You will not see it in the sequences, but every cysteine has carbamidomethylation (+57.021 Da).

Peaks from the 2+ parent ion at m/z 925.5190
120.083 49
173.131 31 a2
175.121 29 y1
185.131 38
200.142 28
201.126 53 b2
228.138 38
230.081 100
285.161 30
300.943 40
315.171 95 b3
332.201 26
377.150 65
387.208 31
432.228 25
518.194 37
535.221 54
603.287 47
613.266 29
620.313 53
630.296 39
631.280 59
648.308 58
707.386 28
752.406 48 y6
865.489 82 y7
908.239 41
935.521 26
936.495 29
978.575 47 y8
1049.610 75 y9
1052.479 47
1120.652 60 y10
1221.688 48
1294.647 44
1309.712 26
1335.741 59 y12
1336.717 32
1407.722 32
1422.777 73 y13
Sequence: SLNLSNTAAILTYEALR 0.99
Calculated monoisotopic mass: 1848.9945 Da
Cleavages seen: 10 of 16
From protein: Putative tRNA (cytidine(34)-2'-O)-methyltransferase (trmL, A0A1D2K9R3)
Precursor neutral mass: 1849.023 Da

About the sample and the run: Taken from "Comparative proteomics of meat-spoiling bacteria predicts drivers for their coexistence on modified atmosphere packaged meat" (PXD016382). Experimental condition: material: bacterial cells; medium: meat simulation medium; time: exponential growth phase. Cleavage enzyme: trypsin. The fragmentation method was HCD, and the measurements were made on Q Exactive HF-X.